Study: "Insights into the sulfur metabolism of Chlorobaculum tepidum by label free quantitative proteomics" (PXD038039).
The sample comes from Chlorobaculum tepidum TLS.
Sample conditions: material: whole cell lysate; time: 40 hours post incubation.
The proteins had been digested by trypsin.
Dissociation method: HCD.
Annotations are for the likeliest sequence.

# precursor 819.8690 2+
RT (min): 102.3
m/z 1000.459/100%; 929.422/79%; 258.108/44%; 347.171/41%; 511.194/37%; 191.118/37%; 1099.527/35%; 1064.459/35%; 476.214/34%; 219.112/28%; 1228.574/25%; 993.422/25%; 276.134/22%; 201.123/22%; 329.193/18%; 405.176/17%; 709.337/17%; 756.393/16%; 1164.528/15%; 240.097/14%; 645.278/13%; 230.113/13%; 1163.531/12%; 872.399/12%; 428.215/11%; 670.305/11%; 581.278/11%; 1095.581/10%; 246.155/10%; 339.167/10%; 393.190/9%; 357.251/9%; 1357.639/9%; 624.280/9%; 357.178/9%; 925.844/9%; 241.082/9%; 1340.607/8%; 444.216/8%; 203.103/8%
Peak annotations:
  246.155 y2+ +AR
  393.190 y3+ +M(ox)
  645.278 y5+ +HD
  993.422 y8+ +GYQ
  1064.459 y9+ +A
  1163.531 y10+ +V
  219.112 b2+ +AF
  347.171 b3+ +Q
  476.214 b4+ +E
  329.193 y3-CH4SO+
  581.278 y5-CH4SO+
  709.337 y6-CH4SO+
  872.399 y7-CH4SO+
  929.422 y8-CH4SO+
  1000.459 y9-CH4SO+
  1099.527 y10-CH4SO+
  1228.574 y11-CH4SO+
  191.118 a2+
  339.167 int. QEV-H2O
  357.178 int. QEV
  405.176 int. FQE
  428.215 int. QEVA
  1164.528 y10+ isotope
Candidates, best first: {"AFQEVAGYQHDM(ox)AR": "99%"}
Modifications: oxidation on M12 | Matched intensity: 70% | Bond coverage: 8 of 13 | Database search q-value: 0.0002 | Precursor neutral mass: 1637.723 Da